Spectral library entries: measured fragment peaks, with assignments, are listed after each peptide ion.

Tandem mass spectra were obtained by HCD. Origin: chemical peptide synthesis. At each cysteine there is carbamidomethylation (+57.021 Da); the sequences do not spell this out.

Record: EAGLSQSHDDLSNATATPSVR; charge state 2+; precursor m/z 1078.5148
110.071 : 24 [immonium H]
143.117 : 8
175.119 : 46 [y1]
183.076 : 19 [b2-H2O]
197.103 : 7 [int. SH-CO]
212.103 : 21
216.097 : 15 [int. SQ]
225.099 : 16 [int. SH]
240.097 : 8 [b3-H2O]
253.092 : 9 [int. HD]
257.161 : 9 [y2-NH3]
258.108 : 43 [b3]
258.143 : 9 [int. GLS]
274.186 : 8 [y2]
303.130 : 7 [int. SQS]
325.188 : 21
340.125 : 10 [int. SHD]
343.198 : 17 [a4]
353.182 : 11 [b4-H2O]
368.121 : 13 [int. HDD]
371.195 : 11 [b4]
440.211 : 16 [b5-H2O]
441.246 : 36 [y4-NH3]
455.147 : 15
458.272 : 100 [y4]
515.294 : 8
542.294 : 7 [y5-NH3]
555.218 : 7
559.320 : 28 [y5]
566.186 : 7
568.239 : 9
630.357 : 28 [y6]
634.339 : 7
670.246 : 9
731.404 : 30 [y7]
742.361 : 15 [y14++]
782.376 : 8
792.370 : 7 [b8-H2O]
802.444 : 31 [y8]
840.354 : 9
841.389 : 10 [y16-NH3++]
893.418 : 7 [y17++]
908.390 : 7
916.490 : 27 [y9]
925.408 : 9 [b9]
986.490 : 7 [y10-NH3]
1003.518 : 59 [y10]
1022.418 : 10 [b10-H2O]
1040.439 : 12 [b10]
1061.011 : 9
1070.012 : 9 [p-NH3++]
1072.579 : 9
1116.604 : 51 [y11]
1153.523 : 7 [b11]
1231.629 : 53 [y12]
1329.641 : 8 [y13-NH3]
1346.656 : 51 [y13]
1483.716 : 34 [y14]
1485.743 : 8
1553.754 : 7
1570.757 : 31 [y15]
1681.773 : 7 [y16-NH3]
1785.834 : 7 [y17]
1786.860 : 7
Confidence in the match: 99%

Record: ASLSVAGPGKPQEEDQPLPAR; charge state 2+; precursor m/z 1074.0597
129.102 : 12
147.112 : 9
175.119 : 14 [y1]
212.103 : 7 [int. GPG]
216.098 : 8
228.133 : 10 [int. VAG]
230.111 : 8
258.108 : 8 [int. QE]
283.177 : 27 [int. PGK]
311.173 : 9
329.176 : 7
340.199 : 18 [int. GPGK]
341.182 : 13 [b4-H2O]
343.207 : 20 [y3]
353.182 : 7
359.191 : 7 [b4]
439.231 : 8
457.240 : 7
458.272 : 20
553.347 : 15 [y5]
559.322 : 10
575.292 : 7
630.361 : 8
664.383 : 12 [y6-NH3]
681.409 : 38 [y6]
706.332 : 9
781.411 : 23 [y14++]
796.440 : 10 [y7]
809.919 : 27 [y15++]
843.405 : 12
845.431 : 24 [y16++]
845.943 : 9
894.960 : 8 [y17++]
938.476 : 17 [y18++]
942.461 : 8 [b19-H2O++]
949.414 : 7
960.447 : 8
967.470 : 7
973.428 : 7
977.946 : 7
995.027 : 11 [y19++]
1009.456 : 8
1010.523 : 13
1055.545 : 9
1056.524 : 10
1065.049 : 16 [p-H2O++]
1161.019 : 7
1161.496 : 24
1194.699 : 8
1275.514 : 8
1279.628 : 100 [y11]
1319.688 : 7
1365.716 : 7
1407.715 : 9 [y12]
1437.663 : 8
1462.149 : 8
1466.730 : 18 [b15]
1524.691 : 10
1561.806 : 23 [y14]
1576.705 : 9
1578.692 : 7
1597.682 : 8
1618.830 : 22 [y15]
1689.857 : 21 [y16]
Confidence in the match: 99%

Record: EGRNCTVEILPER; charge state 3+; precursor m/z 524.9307
129.102 : 5
136.076 : 7
147.113 : 3
175.119 : 7 [y1]
199.180 : 4 [int. IL-CO]
201.110 : 11 [y3++]
201.123 : 3 [int. TV]
227.176 : 4 [int. IL]
229.118 : 5 [int. VE]
235.144 : 9
257.653 : 8 [y4++]
263.139 : 4
296.135 : 9
305.140 : 12
314.147 : 5
336.647 : 6
338.207 : 3
341.639 : 7
345.652 : 6
350.645 : 22 [b6-H2O++]
354.675 : 4
359.650 : 17 [b6++]
386.182 : 8
391.174 : 6
395.187 : 20
400.179 : 17 [b7-H2O++]
401.214 : 100 [y3]
409.185 : 10 [b7++]
439.205 : 4 [b4-H2O]
446.261 : 11
459.708 : 5
464.701 : 9 [b8-H2O++]
473.706 : 39 [b8++]
491.262 : 5
491.596 : 6
494.273 : 3
503.278 : 14
514.298 : 51 [y4]
516.248 : 6
518.611 : 4
518.929 : 5 [p-H2O+++]
521.242 : 6 [b9-H2O++]
530.248 : 20 [b9++]
581.341 : 5
586.791 : 3 [b10++]
617.246 : 3 [b5]
622.857 : 3
623.361 : 4
627.382 : 56 [y5]
654.858 : 22
655.359 : 22
663.334 : 5
700.283 : 16 [b6-H2O]
718.293 : 20 [b6]
736.390 : 14
736.891 : 20
738.416 : 9 [y6-H2O]
756.425 : 89 [y6]
799.351 : 6 [b7-H2O]
817.361 : 21 [b7]
855.493 : 14 [y7]
928.391 : 6 [b8-H2O]
946.405 : 25 [b8]
1059.488 : 12 [b9]
Confidence in the match: 99%